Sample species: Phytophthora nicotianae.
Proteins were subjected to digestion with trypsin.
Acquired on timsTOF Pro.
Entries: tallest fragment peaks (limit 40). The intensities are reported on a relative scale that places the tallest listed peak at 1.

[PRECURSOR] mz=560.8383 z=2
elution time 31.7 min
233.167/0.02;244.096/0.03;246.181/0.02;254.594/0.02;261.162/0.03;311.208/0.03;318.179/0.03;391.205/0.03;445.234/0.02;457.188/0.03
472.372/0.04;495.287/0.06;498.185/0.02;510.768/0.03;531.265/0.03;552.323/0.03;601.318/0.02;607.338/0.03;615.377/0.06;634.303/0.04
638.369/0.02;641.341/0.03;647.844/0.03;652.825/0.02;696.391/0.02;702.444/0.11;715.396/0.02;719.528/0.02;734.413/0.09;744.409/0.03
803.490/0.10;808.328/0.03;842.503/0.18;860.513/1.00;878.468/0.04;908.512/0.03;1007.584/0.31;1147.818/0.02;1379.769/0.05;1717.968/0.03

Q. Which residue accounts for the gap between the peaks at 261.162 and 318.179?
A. The two peaks differ by 57.017; this matches glycine (G), residue mass 57.021.

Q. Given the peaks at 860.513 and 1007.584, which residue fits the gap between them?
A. The observed gap, 147.071, agrees with the residue mass of phenylalanine (F), 147.068.

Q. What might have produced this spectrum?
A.
- LFGTETLLVK | 99%

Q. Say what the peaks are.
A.
m/z 246.181: y(2)
m/z 702.444: y(6)
m/z 803.490: y(7)
m/z 860.513: y(8)
m/z 1007.584: y(9)
m/z 261.162: b(2)
m/z 318.179: b(3)
m/z 842.503: y(8)-H2O
m/z 495.287: y(9)-H2O 2+
m/z 233.167: a(2)
m/z 552.323: parent-NH3 2+
m/z 445.234: int. TETL

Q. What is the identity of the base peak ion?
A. m/z 860.513 is due to y(8), that is, the last 8 residues (GTETLLVK), charge 1+.

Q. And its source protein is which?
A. B30.2/SPRY domain-containing protein (L917_13431, W2KQK4), residues 1794 to 1803 (not unique: other genes encoding it, 4).

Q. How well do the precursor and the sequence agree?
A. The theoretical value, m/z 560.8343, yields a relative error of +7.2 ppm.

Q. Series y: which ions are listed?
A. y2, y6, y7, y8 and y9.